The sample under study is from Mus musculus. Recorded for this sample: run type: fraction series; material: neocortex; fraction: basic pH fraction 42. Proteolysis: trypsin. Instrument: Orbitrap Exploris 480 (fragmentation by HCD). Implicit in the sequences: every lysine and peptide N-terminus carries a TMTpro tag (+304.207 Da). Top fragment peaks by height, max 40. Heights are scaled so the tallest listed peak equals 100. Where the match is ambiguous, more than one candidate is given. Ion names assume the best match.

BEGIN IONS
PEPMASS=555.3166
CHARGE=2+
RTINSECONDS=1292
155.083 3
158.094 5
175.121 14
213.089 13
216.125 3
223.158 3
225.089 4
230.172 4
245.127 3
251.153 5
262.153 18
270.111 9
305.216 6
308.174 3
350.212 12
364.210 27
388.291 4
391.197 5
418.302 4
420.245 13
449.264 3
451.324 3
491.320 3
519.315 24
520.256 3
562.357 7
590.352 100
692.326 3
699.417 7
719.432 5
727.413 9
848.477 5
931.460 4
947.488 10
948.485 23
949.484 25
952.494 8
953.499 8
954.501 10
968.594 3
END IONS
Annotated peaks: y1 175.121, y2 262.153, y3 391.197, y6 692.326, b1 418.302, b4 719.432, b5 848.477, y1-NH3 158.094, y2-NH3 245.127, whole tag 305.216
Candidates: {"ITAEESR": 0.85, "something unlisted": 0.15}
Elemental formula: C40[13C]7H81N11[15N]2O17
Intensity explained: 16%
Backbone bonds with an ion: 4 of 6
Source protein: Mechanosensitive cation channel TMEM63A (Tmem63a, Q91YT8)
Organism: Mus musculus
Stretches of unproven order: T2-E4